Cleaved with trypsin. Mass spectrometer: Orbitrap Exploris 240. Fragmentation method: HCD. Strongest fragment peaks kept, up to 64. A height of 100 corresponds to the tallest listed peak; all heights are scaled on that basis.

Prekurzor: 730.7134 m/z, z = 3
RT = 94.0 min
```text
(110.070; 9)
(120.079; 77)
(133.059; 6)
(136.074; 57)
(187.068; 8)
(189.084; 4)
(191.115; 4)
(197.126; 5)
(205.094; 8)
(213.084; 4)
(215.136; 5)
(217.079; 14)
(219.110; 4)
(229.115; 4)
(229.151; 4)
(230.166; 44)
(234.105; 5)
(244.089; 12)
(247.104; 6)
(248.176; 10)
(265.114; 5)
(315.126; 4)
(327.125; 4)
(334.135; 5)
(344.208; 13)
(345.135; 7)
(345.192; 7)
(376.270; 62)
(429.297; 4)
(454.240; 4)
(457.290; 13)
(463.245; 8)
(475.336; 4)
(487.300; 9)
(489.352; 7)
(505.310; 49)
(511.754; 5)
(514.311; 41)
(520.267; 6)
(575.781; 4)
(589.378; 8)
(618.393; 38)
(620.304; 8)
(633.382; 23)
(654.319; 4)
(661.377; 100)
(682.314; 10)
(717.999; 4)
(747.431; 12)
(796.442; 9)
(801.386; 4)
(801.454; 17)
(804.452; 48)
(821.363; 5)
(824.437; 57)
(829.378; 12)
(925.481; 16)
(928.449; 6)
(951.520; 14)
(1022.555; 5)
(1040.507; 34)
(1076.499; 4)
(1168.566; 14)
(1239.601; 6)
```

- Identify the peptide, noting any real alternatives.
  * [TMT6plex]-NLGFYTDQAFGELEK[TMT6plex] (confidence 0.99)

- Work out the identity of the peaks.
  {"y1": 376.270, "y2": 505.310, "y3": 618.393, "y4": 747.431, "y5": 804.452, "y6": 951.520, "y7": 1022.555, "b1": 344.208, "b2": 457.290, "b3": 514.311, "b4": 661.377, "b5": 824.437, "b6": 925.481, "b7": 1040.507, "b8": 1168.566, "b9": 1239.601, "y2-18": 487.300, "a2": 429.297, "a4": 633.382, "a5": 796.442, "int. GE": 187.068, "int. TD-28": 189.084, "int. AF-28": 191.115, "int. GF": 205.094, "int. TD": 217.079, "int. AF": 219.110, "int. DQ": 244.089, "int. YT-18": 247.104, "int. YT": 265.114, "int. DQA": 315.126, "int. TDQ-18": 327.125, "int. FGE": 334.135, "int. TDQ": 345.135, "Imm-F": 120.079, "Imm-Y": 136.074, "intact tag": 230.166}

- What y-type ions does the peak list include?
  y1, y2, y3, y4, y5, y6 and y7.